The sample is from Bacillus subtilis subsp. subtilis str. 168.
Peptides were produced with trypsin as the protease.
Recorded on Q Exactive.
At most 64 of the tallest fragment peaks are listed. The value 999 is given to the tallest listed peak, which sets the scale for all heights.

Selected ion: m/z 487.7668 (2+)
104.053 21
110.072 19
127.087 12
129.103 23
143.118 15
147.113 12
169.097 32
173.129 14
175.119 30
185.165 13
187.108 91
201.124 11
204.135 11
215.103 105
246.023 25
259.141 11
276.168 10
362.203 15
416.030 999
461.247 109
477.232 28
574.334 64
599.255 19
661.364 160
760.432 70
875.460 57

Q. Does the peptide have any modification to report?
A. No reportable modification.

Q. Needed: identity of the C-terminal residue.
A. Arginine [R].

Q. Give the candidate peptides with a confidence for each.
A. {"VDVSLGQTR": "99%"}

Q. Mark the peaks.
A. 175.12 y1; 187.11 a2; 215.10 b2; 259.14 y2-NH3; 276.17 y2; 461.25 y4; 574.33 y5; 661.36 y6; 760.43 y7; 875.46 y8